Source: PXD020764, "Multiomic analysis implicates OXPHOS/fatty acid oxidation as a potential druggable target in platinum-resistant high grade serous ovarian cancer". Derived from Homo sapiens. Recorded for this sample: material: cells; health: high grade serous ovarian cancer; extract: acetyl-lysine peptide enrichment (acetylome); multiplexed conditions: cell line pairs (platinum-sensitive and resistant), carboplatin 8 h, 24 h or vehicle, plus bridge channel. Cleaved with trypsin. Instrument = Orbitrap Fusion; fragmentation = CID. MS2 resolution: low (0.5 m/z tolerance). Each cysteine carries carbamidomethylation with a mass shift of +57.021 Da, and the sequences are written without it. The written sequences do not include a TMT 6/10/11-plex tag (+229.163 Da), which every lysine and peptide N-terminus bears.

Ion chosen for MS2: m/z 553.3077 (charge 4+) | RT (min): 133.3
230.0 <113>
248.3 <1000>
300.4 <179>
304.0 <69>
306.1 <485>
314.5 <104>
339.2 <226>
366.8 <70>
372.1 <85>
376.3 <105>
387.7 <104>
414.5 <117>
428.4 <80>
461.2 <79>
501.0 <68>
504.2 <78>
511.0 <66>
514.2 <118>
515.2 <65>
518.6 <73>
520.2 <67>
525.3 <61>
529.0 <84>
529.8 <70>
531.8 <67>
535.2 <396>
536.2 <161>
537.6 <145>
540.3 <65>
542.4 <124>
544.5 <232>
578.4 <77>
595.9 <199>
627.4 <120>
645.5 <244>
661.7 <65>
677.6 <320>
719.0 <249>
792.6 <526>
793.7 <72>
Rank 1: HFIFFVQEFNLIDRR, 0.99
Modified residues: only the fixed ones | Formula: C103[13C]4H157N26[15N]O24 | Precursor error: +0.8 ppm | Cleavages seen: 6 of 14
Fragment matches: y8++ 531.8; y9++ 595.9; y10++ 645.5; y11++ 719.0; y12++ 792.6; y12+++ 529.0; b2 514.2; b3 627.4; b3++ 314.5; b4++ 387.7; b5++ 461.2; b6++ 511.0; y4-NH3 542.4; a1 339.2